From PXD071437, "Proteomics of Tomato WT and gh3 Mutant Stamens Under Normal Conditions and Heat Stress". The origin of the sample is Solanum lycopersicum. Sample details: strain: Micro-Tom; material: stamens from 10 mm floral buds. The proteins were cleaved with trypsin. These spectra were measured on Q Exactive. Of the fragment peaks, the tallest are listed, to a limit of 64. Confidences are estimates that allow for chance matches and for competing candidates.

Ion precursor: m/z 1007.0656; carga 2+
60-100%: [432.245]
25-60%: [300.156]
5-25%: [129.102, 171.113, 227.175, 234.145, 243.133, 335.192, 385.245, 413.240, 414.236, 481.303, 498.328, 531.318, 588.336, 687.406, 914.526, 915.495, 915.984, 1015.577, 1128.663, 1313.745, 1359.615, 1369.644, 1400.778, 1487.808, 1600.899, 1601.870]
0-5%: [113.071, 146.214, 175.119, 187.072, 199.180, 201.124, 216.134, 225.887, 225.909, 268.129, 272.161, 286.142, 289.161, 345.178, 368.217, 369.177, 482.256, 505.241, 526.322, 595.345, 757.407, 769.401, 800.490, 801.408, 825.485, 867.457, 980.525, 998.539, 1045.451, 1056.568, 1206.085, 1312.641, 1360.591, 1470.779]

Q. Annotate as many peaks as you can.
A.
234.145 y2
335.192 y3
432.245 y4
531.318 y5
588.336 y6
687.406 y7
800.490 y8
914.526 y9
1015.577 y10
1128.663 y11
1313.745 y13
1400.778 y14
1487.808 y15
1600.899 y16
171.113 b2
300.156 b3
413.240 b4
526.322 b5
757.407 b8
129.102 y1-18
216.134 y2-18
414.236 y4-18
1470.779 y15-17
595.345 b6-18
867.457 b9-18
272.161 a3
385.245 a4
498.328 a5
187.072 int GE
199.180 int LL-28
201.124 int LS
227.175 int LL
243.133 int EL
268.129 int PTS-18
286.142 int PTS
345.178 int LSSG

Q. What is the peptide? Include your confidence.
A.
1) LGELLSSGQLTNIVGVPTSK (confidence 99%)

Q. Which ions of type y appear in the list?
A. y2, y3, y4, y5, y6, y7, y8, y9, y10, y11, y13, y14, y15 and y16.

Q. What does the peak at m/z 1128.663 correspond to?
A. m/z 1128.663 = y11; the last 11 residues (LTNIVGVPTSK), charge 1+.

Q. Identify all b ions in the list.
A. b2, b3, b4, b5 and b8.